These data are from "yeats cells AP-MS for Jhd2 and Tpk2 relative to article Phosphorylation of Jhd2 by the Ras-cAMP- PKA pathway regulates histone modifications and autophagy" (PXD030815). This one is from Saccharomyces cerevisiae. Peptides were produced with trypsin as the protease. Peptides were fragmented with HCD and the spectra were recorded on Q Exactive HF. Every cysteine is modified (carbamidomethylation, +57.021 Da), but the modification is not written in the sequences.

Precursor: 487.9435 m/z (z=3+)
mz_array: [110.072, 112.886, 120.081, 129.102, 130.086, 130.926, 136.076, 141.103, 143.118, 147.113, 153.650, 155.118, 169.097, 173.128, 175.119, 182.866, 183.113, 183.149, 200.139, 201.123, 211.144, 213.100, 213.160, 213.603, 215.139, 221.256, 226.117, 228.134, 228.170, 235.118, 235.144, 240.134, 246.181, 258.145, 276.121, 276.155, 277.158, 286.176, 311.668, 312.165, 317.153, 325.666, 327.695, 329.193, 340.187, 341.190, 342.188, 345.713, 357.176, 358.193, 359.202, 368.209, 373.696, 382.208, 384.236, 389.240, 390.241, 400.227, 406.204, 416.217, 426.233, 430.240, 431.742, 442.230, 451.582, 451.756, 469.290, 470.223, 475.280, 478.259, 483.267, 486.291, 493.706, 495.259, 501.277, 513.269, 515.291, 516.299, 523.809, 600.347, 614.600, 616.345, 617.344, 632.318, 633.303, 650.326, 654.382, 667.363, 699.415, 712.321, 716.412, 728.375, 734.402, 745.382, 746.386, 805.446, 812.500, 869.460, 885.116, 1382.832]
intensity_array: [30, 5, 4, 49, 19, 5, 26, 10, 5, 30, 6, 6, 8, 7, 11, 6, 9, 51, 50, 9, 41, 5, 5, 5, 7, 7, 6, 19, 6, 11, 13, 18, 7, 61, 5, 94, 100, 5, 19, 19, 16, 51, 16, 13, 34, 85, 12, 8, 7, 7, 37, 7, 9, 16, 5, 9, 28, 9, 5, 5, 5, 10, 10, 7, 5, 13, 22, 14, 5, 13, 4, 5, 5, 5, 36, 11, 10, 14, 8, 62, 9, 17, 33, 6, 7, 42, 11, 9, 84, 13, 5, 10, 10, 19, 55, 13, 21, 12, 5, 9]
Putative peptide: KDTAPHIVVATPGR
Chance of being right: 99%
Formula: C64H108N20O19
Monoisotopic mass: 1460.8100 Da
Mass error: -0.9 ppm
Cleavages seen: 10 of 13
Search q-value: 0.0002
Source protein: ATP-dependent RNA helicase SUB2 (SUB2, Q07478)
Position in protein: 181-194
Measured neutral mass: 1460.809 Da
Residues whose order the peaks leave open: D2-A4, P12-G13
Ion assignments: y1 (175.119), y3 (329.193), y4 (430.240), y5 (501.277), y6 (600.347), y7 (699.415), y8 (812.500), y9^2+ (475.280), y10^2+ (523.809), y13^2+ (667.363), b4 (416.217), b5 (513.269), b6 (650.326), b6^2+ (325.666), b7^2+ (382.208), b8^2+ (431.742), y3-NH3 (312.165), y5-H2O (483.267), y10-NH3^2+ (515.291), b2-H2O (226.117), b5-H2O (495.259), b6-H2O (632.318), b6-NH3 (633.303), b6-NH3^2+ (317.153), b7-NH3 (746.386), b7-NH3^2+ (373.696), imm H (110.072)